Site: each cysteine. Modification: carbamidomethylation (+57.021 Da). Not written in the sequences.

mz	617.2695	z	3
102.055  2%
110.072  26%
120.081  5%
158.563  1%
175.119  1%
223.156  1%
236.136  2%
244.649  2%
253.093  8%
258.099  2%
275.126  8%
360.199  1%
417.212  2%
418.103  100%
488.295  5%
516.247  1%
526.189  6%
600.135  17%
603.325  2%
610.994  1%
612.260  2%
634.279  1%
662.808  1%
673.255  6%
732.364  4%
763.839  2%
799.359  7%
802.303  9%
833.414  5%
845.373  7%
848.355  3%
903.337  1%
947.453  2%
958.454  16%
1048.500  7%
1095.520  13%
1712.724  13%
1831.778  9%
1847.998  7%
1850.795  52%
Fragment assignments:
- 110.072: Imm-H
- 1712.724: y_15
- 802.303: b_7
- 253.093: b_2
- 1048.500: y_9
- 799.359: y_14 2+
- 673.255: b_6
- 526.189: b_5
- 488.295: y_4
- 120.081: Imm-F
- 833.414: y_7
- 732.364: y_6
- 848.355: y_15-NH3 2+
- 947.453: y_8
- 763.839: y_13 2+
- 102.055: Imm-E
- 603.325: y_5
- 417.212: y_7 2+
- 236.136: y_4-NH3 2+
- 244.649: y_4 2+
- 662.808: y_11 2+
- 360.199: y_3
- 516.247: y_9-NH3 2+
- 903.337: b_8
Peptide call: HDASDFETNTEDKRQG
Conf.: 0.99
Formula: C74H112N24O32
Matched intensity: 33%
From protein: Disulfide-bond oxidoreductase YghU (yghU, Q46845)
Location: 273-288

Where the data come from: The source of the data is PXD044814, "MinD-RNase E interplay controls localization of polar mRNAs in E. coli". The sample comes from Escherichia coli. Minicells purified and lysed; anti-GFP pull-down of MS2-GFP-bound mRNA-protein complexes; on-bead trypsin digestion, C18 stage tips; nano-UPLC (Easy-nLC1000) 240-min gradient on Q Exactive Plus, HCD; MaxQuant/Perseus analysis. Recorded for this sample: strain: chi1488 (minicell-producing); material: minicells (cell poles); extract: anti-GFP pull-down of MS2-GFP-bound RNA, on-bead tryptic digest. The sample was digested using trypsin. The instrument was Q Exactive Plus. Peaks come from MaxQuant's processed lists, in which most multiply charged fragments are given as 1+.